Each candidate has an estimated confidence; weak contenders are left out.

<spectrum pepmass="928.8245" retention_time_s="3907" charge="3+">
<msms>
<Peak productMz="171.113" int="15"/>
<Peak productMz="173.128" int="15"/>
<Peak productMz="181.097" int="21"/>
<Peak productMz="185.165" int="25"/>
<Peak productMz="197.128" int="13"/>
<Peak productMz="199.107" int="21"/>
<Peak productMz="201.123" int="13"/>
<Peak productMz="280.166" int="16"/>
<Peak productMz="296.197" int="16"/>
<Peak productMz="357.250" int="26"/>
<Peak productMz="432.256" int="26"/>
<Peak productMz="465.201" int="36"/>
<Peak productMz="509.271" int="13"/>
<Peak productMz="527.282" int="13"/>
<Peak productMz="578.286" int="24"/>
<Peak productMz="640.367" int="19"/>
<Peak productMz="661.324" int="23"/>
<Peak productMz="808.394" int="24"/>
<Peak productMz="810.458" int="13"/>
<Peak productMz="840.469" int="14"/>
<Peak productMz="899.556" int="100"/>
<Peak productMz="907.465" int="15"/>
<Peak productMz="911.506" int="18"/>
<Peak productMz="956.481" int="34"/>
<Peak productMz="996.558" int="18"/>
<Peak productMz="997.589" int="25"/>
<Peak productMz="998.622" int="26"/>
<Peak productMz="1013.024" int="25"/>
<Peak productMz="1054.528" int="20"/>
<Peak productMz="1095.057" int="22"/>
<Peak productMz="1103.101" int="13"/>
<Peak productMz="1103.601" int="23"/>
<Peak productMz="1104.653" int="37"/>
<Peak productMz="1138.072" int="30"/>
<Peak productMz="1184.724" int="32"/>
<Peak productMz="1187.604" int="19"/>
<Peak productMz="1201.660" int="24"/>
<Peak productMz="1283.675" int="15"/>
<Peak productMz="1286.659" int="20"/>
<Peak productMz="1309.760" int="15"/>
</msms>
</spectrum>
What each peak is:
| m/z | ion |
|---|---|
| 432.256 | y4 |
| 808.394 | y7 +NFD |
| 907.465 | y8 +V |
| 1054.528 | y9 +F |
| 1283.675 | y11 +TK |
| 956.481 | y17^2 |
| 1013.024 | y18^2 +I |
| 1138.072 | y20^2 +SY |
| 1187.604 | y21^2 +V |
| 1286.659 | y23^2 +PT |
| 185.165 | a2 |
Candidate: LVPTVSYISDAINQTKFVNFDGSLR
Match confidence: 0.90
Elemental formula: C126H198N32O39
Monoisotopic mass: 2783.4494 Da
Source protein: Acyl-coenzyme A oxidase 1 (Acox1, Q7KML2)
Protein positions: 461-485
Taxon: Drosophila melanogaster
Measured neutral mass: 2783.452 Da

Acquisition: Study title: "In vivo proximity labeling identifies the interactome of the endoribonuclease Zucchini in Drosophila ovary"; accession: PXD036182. The sample originates from Drosophila melanogaster. Sample conditions: material: ovary; genotype: transgenic Zucchini-TurboID; treatment: bait: Zucchini-TurboID; extract: streptavidin-enriched biotinylated peptides. Protein cleavage by trypsin. Fragmentation by HCD; spectra measured on Orbitrap Eclipse.